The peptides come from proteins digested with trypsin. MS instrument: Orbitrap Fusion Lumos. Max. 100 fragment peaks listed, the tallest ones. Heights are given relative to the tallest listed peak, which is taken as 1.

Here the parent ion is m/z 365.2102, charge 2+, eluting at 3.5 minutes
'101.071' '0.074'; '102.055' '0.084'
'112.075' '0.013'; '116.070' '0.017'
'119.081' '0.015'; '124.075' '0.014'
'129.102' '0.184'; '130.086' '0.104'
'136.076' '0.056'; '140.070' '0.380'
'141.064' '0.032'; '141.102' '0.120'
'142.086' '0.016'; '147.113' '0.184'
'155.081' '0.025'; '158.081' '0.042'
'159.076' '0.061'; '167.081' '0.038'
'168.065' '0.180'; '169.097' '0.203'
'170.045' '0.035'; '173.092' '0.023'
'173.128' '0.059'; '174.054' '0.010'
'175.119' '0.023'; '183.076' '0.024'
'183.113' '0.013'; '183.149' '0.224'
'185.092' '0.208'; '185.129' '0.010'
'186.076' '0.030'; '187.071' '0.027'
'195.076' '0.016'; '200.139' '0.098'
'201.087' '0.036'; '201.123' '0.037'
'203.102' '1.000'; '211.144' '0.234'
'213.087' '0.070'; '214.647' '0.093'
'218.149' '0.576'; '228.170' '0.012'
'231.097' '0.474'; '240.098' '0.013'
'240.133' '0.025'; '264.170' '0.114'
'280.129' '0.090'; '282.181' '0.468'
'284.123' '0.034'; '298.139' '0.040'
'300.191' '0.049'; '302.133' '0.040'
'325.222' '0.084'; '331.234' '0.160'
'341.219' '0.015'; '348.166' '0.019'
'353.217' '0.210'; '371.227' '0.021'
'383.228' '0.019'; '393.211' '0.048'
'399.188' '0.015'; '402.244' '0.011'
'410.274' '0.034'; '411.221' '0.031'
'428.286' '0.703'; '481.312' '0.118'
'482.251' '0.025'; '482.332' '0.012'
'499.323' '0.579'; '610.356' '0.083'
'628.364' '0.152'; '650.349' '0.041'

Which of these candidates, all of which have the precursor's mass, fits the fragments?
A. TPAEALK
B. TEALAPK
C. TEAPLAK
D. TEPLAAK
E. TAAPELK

C: TEAPLAK. Count the b and y ions that match: 4 for A, 7 for B, 10 for C, 5 for D and 3 for E.

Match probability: 0.99
Peak identities: 102.06 (imm. E) | 129.10 (y1-H2O) | 130.09 (y1-NH3) | 141.10 (internal-AP-CO) | 147.11 (y1) | 169.10 (internal-AP) | 173.09 (internal-EA-CO) | 183.08 (internal-EA-H2O) | 183.15 (internal-PL-CO) | 185.13 (internal-LA) | 200.14 (y2-H2O) | 201.09 (internal-EA) | 201.12 (y2-NH3) | 203.10 (a2) | 211.14 (internal-PL) | 213.09 (b2-H2O) | 214.65 (y4++) | 218.15 (y2) | 231.10 (b2) | 280.13 (internal-EAP-H2O) | 282.18 (internal-APL) | 284.12 (b3-H2O) | 298.14 (internal-EAP) | 302.13 (b3) | 331.23 (y3) | 353.22 (internal-APLA) | 399.19 (b4) | 410.27 (y4-H2O) | 411.22 (internal-EAPL) | 428.29 (y4) | 499.32 (y5) | 610.36 (y6-H2O) | 628.36 (y6)